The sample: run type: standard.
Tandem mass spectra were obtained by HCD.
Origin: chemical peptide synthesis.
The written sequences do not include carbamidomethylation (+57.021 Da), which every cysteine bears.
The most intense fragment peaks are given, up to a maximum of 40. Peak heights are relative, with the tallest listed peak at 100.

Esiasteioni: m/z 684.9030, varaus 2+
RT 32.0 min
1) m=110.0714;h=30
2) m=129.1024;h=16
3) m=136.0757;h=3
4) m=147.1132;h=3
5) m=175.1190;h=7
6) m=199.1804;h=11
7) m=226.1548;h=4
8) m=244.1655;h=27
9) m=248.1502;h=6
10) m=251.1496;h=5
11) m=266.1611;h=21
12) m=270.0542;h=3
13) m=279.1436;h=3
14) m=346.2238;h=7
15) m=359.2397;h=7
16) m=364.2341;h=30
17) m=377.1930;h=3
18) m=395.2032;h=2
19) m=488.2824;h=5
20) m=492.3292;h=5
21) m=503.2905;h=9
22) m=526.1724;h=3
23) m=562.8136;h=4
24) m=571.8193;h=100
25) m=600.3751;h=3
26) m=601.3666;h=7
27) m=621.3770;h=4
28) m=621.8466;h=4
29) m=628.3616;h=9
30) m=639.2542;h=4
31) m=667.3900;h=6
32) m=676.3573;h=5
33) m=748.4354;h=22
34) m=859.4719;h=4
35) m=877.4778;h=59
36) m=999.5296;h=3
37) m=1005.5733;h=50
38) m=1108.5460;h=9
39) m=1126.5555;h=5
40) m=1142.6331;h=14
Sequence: LIHKEFLELAR
Assignment confidence: 0.99
Elemental formula: C64H105N17O16
Theoretical neutral mass: 1367.7925 Da
Share of listed intensity explained: 80%
Bonds covered: 9 of 10
Residues the ladder does not order: L9-A10
Peak annotations: [(175.1190, "y1"), (359.2397, "y3"), (488.2824, "y4"), (601.3666, "y5"), (748.4354, "y6"), (877.4778, "y7"), (1005.5733, "y8"), (503.2905, "y8 2+"), (1142.6331, "y9"), (571.8193, "y9 2+"), (628.3616, "y10 2+"), (364.2341, "b3"), (492.3292, "b4"), (621.3770, "b5"), (859.4719, "y7-H2O"), (562.8136, "y9-H2O 2+"), (346.2238, "b3-H2O"), (199.1804, "a2"), (251.1496, "internal IH"), (266.1611, "internal HK"), (377.1930, "internal HKE-H2O"), (395.2032, "internal HKE"), (110.0714, "imm H")]